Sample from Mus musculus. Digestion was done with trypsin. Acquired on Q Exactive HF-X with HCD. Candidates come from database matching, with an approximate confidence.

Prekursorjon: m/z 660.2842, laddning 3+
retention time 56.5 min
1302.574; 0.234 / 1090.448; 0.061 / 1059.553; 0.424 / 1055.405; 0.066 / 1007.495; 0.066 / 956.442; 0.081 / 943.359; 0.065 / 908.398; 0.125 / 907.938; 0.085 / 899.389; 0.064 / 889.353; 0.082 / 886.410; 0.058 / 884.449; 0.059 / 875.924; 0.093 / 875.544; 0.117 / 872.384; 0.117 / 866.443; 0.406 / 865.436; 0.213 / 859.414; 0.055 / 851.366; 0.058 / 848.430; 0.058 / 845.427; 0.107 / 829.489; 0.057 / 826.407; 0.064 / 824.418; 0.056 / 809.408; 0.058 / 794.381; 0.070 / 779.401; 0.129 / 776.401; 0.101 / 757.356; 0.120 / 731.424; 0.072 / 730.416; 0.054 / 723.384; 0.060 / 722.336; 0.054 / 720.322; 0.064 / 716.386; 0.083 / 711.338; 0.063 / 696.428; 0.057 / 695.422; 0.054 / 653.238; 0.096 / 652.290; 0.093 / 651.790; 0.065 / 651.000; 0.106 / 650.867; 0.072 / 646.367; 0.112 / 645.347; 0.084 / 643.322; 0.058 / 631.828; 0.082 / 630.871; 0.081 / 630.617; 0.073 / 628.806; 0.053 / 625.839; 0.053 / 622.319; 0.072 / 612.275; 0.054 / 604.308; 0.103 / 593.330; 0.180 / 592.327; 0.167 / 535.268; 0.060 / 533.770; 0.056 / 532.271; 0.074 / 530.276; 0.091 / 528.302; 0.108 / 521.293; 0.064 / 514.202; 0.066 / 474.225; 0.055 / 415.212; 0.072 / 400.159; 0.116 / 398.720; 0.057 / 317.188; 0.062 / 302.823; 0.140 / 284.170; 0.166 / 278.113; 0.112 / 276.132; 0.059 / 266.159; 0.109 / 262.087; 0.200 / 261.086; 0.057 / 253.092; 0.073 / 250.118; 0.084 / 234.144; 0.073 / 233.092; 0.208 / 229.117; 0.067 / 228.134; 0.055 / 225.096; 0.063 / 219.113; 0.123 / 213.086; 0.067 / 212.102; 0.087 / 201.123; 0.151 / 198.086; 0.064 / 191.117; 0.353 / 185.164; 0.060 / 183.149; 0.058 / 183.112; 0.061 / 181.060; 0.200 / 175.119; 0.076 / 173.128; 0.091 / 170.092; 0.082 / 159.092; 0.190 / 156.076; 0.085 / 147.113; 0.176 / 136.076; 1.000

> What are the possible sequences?
YNFDHPDAFDNDLMHK
How sure: near certain, 99%
Runners-up: -

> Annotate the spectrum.
| m/z | ion |
|---|---|
| 136.076 | imm(Y) |
| 1302.574 | y11 |
| 147.113 | y1 |
| 284.170 | y2 |
| 908.398 | y15²⁺ |
| 757.356 | y6 |
| 872.384 | y7 |
| 400.159 | int(FDH) |
| 278.113 | b2 |
| 266.159 | y2-H2O |
| 528.302 | y4 |
| 652.290 | y11²⁺ iso1 |
| 250.118 | a2 |
| 889.353 | b7 |
| 415.212 | y3 |
| 514.202 | int(NFDH) |
| 943.359 | b8-NH3 |
| 651.790 | y11²⁺ |
| 899.389 | y15-H2O²⁺ |
| 720.322 | y12²⁺ |
| 643.322 | y5 |
| 851.366 | y14²⁺ |
| 261.086 | b2-NH3 |

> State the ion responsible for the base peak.
The peak at m/z 136.076 belongs to imm(Y), i.e. the immonium ion of tyrosine.

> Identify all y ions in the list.
y1, y2, y3, y4, y5, y6, y7, y11, y12, y14 and y15.

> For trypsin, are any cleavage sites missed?
No, none.

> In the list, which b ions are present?
b2 and b7.